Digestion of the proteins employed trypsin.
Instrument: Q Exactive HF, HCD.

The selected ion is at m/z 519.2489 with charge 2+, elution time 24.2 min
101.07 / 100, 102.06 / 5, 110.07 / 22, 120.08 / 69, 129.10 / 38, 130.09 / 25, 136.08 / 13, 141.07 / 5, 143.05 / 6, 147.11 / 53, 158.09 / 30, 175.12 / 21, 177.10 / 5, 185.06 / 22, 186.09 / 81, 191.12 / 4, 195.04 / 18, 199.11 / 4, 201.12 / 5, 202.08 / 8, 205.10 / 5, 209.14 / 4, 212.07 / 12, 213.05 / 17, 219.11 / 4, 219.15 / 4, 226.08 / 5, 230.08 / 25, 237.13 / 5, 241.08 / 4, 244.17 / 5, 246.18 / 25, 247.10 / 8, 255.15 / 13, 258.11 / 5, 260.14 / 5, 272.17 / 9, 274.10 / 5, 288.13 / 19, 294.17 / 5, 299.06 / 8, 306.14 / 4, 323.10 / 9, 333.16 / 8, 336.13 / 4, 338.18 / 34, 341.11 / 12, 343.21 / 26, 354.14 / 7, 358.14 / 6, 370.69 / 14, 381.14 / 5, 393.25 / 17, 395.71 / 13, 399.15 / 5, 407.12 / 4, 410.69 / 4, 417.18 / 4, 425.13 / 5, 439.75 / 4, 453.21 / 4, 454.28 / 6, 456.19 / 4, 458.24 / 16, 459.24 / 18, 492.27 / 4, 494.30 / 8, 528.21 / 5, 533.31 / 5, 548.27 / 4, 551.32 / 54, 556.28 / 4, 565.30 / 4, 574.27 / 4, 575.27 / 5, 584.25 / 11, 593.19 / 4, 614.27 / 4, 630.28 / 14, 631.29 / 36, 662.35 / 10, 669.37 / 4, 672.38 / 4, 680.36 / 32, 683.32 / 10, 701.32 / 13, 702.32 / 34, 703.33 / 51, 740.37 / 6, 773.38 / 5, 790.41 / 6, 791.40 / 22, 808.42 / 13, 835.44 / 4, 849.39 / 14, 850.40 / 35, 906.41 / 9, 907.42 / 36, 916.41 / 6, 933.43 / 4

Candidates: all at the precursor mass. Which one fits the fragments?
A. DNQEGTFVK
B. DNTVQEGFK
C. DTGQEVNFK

(A)
Ion types: b and y; matched: 9 for A, 3 for B and 3 for C.

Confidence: 99%
Fragment matches: 147.11 y1, 246.18 y2, 393.25 y3, 494.30 y4, 551.32 y5, 680.36 y6, 808.42 y7, 230.08 b2, 358.14 b3, 129.10 y1-H2O, 130.09 y1-NH3, 533.31 y5-H2O, 662.35 y6-H2O, 790.41 y7-H2O, 791.40 y7-NH3, 395.71 y7-H2O++, 212.07 b2-H2O, 213.05 b2-NH3, 341.11 b3-NH3, 202.08 a2, 288.13 internal GTF-H2O, 306.14 internal GTF, 101.07 imm(Q), 102.06 imm(E), 120.08 imm(F)